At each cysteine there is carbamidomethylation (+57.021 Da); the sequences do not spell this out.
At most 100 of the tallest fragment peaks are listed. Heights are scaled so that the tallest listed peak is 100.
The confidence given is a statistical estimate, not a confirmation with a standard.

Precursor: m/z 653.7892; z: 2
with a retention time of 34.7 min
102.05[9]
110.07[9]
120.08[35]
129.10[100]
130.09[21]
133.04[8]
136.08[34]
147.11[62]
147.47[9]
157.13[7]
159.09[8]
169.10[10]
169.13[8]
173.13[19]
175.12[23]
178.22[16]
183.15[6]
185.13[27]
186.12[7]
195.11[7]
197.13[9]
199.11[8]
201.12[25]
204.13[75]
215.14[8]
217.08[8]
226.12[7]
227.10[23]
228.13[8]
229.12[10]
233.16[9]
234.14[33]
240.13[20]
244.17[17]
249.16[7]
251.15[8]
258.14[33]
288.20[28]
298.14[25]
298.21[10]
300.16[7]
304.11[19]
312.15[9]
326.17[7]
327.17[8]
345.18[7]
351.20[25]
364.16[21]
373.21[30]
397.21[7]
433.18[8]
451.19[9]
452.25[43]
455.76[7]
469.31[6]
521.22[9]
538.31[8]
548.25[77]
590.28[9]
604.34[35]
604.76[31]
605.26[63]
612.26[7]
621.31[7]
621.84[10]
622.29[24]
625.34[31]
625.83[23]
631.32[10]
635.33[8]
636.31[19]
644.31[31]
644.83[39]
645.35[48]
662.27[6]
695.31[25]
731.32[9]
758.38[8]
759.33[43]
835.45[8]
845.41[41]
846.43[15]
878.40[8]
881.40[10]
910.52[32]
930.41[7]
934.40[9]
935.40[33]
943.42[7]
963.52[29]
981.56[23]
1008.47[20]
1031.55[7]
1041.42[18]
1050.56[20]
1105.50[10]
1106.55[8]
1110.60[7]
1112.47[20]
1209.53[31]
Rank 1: PPACWFPSCGK
Certainty: 99%
Modified residues: only the fixed ones | Molecular formula: C59H83N15O15S2 | Bond coverage: 10 of 10 | Observed mass: 1305.564 Da | Peptide ends: one end was not made by the enzyme
Fragment annotation: 147.11 = y1+; 204.13 = y2+; 364.16 = y3+; 451.19 = y4+; 548.25 = y5+; 695.31 = y6+; 881.40 = y7+; 1041.42 = y8+; 521.22 = y8++; 1112.47 = y9+; 1209.53 = y10+; 605.26 = y10++; 195.11 = b2+; 612.26 = b5+; 759.33 = b6+; 943.42 = b8+; 129.10 = y1-H2O+; 130.09 = y1-NH3+; 186.12 = y2-H2O+; 731.32 = a6+; 662.27 = int(PACWF); 120.08 = imm(F); 133.04 = imm(C(cam)); 159.09 = imm(W)

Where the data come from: The sample: run type: standard; material: synthetic tryptic peptide pool. Acquired on Orbitrap Fusion ETD with HCD. No biological sample was used; the peptides were synthesised.